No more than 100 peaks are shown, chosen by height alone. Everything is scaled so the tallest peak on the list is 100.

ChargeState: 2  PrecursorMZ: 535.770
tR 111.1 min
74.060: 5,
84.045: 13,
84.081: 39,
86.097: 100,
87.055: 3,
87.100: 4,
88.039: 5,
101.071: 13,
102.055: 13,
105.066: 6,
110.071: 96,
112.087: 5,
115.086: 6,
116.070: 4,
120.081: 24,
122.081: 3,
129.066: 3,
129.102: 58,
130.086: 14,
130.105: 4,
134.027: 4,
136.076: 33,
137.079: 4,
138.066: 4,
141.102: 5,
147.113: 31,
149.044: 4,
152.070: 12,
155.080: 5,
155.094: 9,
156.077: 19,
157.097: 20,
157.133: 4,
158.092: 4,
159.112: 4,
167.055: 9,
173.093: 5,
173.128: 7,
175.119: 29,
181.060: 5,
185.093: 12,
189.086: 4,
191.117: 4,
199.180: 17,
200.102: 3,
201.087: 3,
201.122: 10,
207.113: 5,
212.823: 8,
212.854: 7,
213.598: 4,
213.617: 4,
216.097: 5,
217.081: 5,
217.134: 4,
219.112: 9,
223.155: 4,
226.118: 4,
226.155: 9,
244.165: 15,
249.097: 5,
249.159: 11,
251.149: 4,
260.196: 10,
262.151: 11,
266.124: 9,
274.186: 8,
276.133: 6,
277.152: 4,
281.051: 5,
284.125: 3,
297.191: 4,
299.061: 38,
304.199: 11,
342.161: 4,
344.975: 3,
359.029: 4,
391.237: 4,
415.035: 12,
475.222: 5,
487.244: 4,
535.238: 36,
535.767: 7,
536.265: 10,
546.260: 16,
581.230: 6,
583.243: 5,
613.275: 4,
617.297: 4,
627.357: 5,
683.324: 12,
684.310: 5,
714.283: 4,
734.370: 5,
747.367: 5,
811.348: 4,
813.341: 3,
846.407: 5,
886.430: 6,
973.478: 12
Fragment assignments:
| m/z | ion |
|---|---|
| 147.11 | y1 |
| 260.20 | y2 |
| 391.24 | y3 |
| 627.36 | y5 |
| 886.43 | y8 |
| 973.48 | y9 |
| 487.24 | y9^2 |
| 185.09 | b2 |
| 581.23 | b6 |
| 811.35 | b8 |
| 129.10 | y1-H2O |
| 130.09 | y1-NH3 |
| 157.10 | a2 |
| 535.77 | prec^2 |
| 84.08 | imm(K-NH3) |
| 86.10 | imm(L/I) |
| 88.04 | imm(D) |
| 110.07 | imm(H) |
| 87.10 | imm(L/I)+i |
| 130.11 | y1-H2O+i |
Interpretation: PSGSDHVMLK, leaning, 75%; alternatively anything else, doubtful, 25%
Neutral mass: 1069.525 Da

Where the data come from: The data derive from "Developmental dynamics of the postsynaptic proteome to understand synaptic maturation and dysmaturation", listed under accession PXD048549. Species listed for the study: Callithrix jacchus and Mus musculus. Sample details: health: normal; time: adult; extract: postsynaptic density fraction. The sample was digested using trypsin. Instrument: Q Exactive HF-X; fragmentation: HCD.